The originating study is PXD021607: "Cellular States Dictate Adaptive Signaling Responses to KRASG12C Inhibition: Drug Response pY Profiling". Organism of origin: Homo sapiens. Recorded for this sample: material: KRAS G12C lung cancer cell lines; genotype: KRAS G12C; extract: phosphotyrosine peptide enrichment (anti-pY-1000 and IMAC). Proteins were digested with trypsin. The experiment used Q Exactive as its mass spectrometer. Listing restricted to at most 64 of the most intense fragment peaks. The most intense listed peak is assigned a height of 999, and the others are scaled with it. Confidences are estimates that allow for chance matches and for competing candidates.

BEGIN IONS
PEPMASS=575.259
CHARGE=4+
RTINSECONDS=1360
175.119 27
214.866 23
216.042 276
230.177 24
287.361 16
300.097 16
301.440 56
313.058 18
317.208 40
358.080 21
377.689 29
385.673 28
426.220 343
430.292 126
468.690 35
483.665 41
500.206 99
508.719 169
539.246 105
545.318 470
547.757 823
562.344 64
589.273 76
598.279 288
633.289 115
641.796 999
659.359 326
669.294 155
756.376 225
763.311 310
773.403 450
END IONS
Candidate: [+229.1629]-SLDNNY[+79.9663]STPNERGDHNR
Match confidence: moderate
Alternatives: [+229.1629]-SLDNNYST[+79.9663]PNERGDHNR (very low)
Same sequence; the site is what is uncertain.
Source protein: Catenin delta-1 (CTNND1, O60716) | Taxon: Homo sapiens
Assignments (top candidate): y1 = 175.119; imm. Y(ph) = 216.042; b1 = 317.208; NY[+79.9663] internal = 358.080; y6^2 = 377.689; y3 = 426.220; b2 = 430.292; y9-NH3^2 = 539.246; b3 = 545.318; y9^2 = 547.757; y10-H2O^2 = 589.273; y5 = 598.279; y11-NH3^2 = 633.289; y11^2 = 641.796; b4 = 659.359; PNERGD internal = 669.294; b5-NH3 = 756.376; y12^2 = 763.311; b5 = 773.403